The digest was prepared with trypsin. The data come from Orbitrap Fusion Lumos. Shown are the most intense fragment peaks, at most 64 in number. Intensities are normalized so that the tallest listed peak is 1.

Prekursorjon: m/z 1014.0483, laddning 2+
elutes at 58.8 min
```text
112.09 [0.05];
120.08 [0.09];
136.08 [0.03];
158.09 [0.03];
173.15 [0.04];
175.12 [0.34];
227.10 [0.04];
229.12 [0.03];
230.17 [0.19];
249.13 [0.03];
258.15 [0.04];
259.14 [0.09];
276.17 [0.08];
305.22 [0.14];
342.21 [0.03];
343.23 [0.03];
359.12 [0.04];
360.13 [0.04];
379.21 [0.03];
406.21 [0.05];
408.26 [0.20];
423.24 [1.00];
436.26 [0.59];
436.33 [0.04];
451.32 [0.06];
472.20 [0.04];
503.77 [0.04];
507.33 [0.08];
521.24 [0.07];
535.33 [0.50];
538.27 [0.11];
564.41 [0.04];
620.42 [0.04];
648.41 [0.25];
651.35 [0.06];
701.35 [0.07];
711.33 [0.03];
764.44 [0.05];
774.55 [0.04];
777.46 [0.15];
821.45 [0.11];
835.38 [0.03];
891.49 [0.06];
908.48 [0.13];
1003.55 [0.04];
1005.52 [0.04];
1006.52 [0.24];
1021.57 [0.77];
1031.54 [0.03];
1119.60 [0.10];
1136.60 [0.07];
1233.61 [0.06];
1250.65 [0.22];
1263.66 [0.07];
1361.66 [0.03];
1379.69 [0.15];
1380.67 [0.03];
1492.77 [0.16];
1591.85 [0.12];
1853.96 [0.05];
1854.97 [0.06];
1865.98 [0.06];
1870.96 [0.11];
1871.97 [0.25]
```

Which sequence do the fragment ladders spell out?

The precursor appears at m/z 1014.0483 with charge 2+; its neutral mass is 2026.082 Da.

y series read C-terminus first; origin at water plus a proton (19.018):
y1 175.12: +156.10 = R
y2 276.17: +101.05 = T
y3 423.24: +147.07 = F
y4 538.27: +115.03 = D
y5 651.35: +113.08 = L/I
y6 764.44: +113.09 = L/I
y7 821.45: +57.01 = G
y8 908.48: +87.03 = S
y9 1021.57: +113.09 = L/I
y10 1136.60: +115.03 = D
y11 1250.65: +114.05 = N
y12 1379.69: +129.04 = E
y13 1492.77: +113.08 = L/I
y14 1591.85: +99.08 = V
How far from the last y ion to MH+? 435.24 = M with the terminal +304.21

b ions, from the N-terminus, starting at a proton (1.007):
b1 436.26: +435.25 = M with the terminal +304.21
b2 535.33: +99.07 = V
b3 648.41: +113.08 = L/I
b4 777.46: +129.05 = E
b5 891.49: +114.03 = N
b6 1006.52: +115.03 = D
b7 1119.60: +113.08 = L/I
b9 1263.66: +144.06 = possibly G + S (order not shown)

Answer: the peptide is (+304.21)-MVIENDLSGLIDFTR, with calculated mass 2026.073 Da. Note that the steps do not separate L from I.

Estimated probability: 0.99
Fragment matches: 112.09 is Imm-R-17, 120.08 is Imm-F, 158.09 is y1-17, 175.12 is y1, 229.12 is internal-DL, 249.13 is internal-FT, 259.14 is y2-17, 276.17 is y2, 305.22 is whole tag, 342.21 is internal-VIE, 359.12 is internal-END, 406.21 is y3-17, 408.26 is a1, 423.24 is y3, 436.26 is b1, 472.20 is internal-IEND, 507.33 is a2, 521.24 is y4-17, 535.33 is b2, 538.27 is y4, 620.42 is a3, 648.41 is b3, 651.35 is y5, 764.44 is y6, 777.46 is b4, 821.45 is y7, 891.49 is b5, 908.48 is y8, 1003.55 is y9-18, 1005.52 is precursor-17^2, 1006.52 is b6, 1021.57 is y9, 1119.60 is b7, 1136.60 is y10, 1233.61 is y11-17, 1250.65 is y11, 1263.66 is b9, 1361.66 is y12-18, 1379.69 is y12, 1492.77 is y13, 1591.85 is y14